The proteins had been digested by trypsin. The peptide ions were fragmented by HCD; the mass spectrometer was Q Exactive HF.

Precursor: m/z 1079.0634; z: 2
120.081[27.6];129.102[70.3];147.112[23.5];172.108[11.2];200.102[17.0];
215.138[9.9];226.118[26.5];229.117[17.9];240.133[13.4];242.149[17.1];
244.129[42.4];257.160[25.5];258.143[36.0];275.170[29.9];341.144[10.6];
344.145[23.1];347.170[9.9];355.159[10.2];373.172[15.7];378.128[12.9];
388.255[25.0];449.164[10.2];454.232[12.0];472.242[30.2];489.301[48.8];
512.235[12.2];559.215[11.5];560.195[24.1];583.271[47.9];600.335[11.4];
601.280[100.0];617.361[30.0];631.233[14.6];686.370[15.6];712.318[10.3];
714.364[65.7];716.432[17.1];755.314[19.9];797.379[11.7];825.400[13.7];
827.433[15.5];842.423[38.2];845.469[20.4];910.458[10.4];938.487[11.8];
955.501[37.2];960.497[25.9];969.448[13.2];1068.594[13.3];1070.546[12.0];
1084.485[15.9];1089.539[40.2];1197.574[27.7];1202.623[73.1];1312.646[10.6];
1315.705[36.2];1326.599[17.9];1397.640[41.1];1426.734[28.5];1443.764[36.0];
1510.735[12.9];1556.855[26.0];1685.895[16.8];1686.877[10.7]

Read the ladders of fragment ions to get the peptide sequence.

In neutral form, the 2+ precursor at m/z 1079.0634 has a mass of 2156.112 Da.

The y ladder begins at 19.018 (water plus a proton) and is read from the C-terminus:
y1 147.112: +128.094 = K
y2 275.170: +128.058 = Q
y3 388.255: +113.085 = L/I
y4 489.301: +101.046 = T
y5 617.361: +128.060 = Q
y6 716.432: +99.071 = V
y7 845.469: +129.037 = E
y8 960.497: +115.028 = D
y9 1089.539: +129.042 = E
y10 1202.623: +113.084 = L/I
y11 1315.705: +113.082 = L/I
y12 1443.764: +128.059 = Q
y13 1556.855: +113.091 = L/I
y14 1685.895: +129.040 = E
Last y ion to MH+: 471.22 = an unassigned stretch

b ladder, starting at 1.007 for a proton, read from the N-terminus:
b2 229.117: +228.110 = a gap (could be D + L/I, or E + V, or M + P, in either order)
b3 344.145: +115.028 = D
b4 472.242: +128.097 = K
b5 601.280: +129.038 = E
b6 714.364: +113.084 = L/I
b7 842.423: +128.059 = Q
b8 955.501: +113.078 = L/I
b9 1068.594: +113.093 = L/I
b11 1312.646: +244.052 = a gap (could be D + E, in either order)

That gives {228.110}DKELQLLEDEVQTLQK; these steps do not settle the rest. Any L could be I.

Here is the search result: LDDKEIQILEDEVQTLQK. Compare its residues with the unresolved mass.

228.110: LD, 228.111 by calculation
Peptide mass: 2156.121 Da (calculated).

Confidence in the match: firm
Ion assignments: y(1)-H2O (129.102), y(1) (147.112), internal TL (215.138), b(2) (229.117), internal IQ (242.149), internal DK (244.129), y(2)-H2O (257.160), y(2)-NH3 (258.143), y(2) (275.170), b(3) (344.145), internal DKE-H2O (355.159), internal DKE (373.172), y(3) (388.255), b(4)-H2O (454.232), b(4) (472.242), y(4) (489.301), b(5)-H2O (583.271), y(5)-NH3 (600.335), b(5) (601.280), y(5) (617.361), a(6) (686.370), b(6) (714.364), y(6) (716.432), b(7)-NH3 (825.400), b(7) (842.423), y(7) (845.469), b(8)-NH3 (938.487), b(8) (955.501), y(8) (960.497), b(9) (1068.594), precursor-NH3++ (1070.546), y(9) (1089.539), y(10) (1202.623), b(11) (1312.646), y(11) (1315.705), y(12)-NH3 (1426.734), y(12) (1443.764), y(13) (1556.855), y(14) (1685.895)
Another precursor seems to contribute: QAFDDAIAELDTLNEDSYK (2+), giving b(2) (200.102), b(3) (347.170), y(4) (512.235), y(6) (755.314), y(8) (969.448), y(11) (1326.599), y(12) (1397.640)